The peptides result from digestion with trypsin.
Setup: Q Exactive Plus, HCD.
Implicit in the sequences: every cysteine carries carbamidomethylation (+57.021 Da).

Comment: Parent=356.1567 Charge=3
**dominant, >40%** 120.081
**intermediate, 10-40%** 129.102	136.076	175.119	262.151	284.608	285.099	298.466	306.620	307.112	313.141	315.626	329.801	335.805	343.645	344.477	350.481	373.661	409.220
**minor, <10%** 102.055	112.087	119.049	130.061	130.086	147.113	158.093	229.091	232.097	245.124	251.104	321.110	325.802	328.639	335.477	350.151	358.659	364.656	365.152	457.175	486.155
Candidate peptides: {"EFTLEFSR, carrying a calcium ion in place of two protons (+37.947 Da) at an undetermined site": "30%"}
Interpreted peaks:
102.055: a1
112.087: Imm-R-NH3
120.081: Imm-F
158.093: y1-NH3
175.119: y1
245.124: y2-NH3
262.151: y2
313.141: y7+++
350.151: precursor-H2O+++
350.481: precursor-NH3+++
409.220: y3